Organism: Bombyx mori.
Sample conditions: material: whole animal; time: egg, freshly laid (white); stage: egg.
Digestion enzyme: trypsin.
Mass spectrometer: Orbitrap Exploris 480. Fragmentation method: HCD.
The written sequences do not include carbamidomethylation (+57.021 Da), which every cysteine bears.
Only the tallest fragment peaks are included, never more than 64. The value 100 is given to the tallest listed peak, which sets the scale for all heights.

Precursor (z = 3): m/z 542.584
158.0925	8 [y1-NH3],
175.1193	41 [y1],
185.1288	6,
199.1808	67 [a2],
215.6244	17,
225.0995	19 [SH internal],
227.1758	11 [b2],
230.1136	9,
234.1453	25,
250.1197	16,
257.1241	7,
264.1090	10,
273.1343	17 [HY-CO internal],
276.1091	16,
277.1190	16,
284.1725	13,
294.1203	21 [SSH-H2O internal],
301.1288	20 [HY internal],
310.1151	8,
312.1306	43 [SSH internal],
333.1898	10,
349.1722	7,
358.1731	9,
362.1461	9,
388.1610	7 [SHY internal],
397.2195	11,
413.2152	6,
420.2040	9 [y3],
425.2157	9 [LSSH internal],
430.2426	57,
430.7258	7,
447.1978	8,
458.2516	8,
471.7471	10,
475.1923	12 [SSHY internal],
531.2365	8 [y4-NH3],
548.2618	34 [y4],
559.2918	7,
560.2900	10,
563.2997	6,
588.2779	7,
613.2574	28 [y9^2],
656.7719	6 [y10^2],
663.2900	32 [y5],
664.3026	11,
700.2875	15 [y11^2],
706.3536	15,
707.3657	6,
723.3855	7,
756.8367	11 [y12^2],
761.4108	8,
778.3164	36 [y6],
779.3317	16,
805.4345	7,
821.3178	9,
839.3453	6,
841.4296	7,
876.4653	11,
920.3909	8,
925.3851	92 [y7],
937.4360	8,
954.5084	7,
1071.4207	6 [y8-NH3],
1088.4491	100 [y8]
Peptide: ILSSHYFDDQNMR, probability 99%
Molecular formula: C70H104N20O23S; Theoretical neutral mass: 1624.7304 Da; Bond coverage: 11 of 12; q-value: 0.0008; Organism: Bombyx mori; Order taken from the database: N11-M12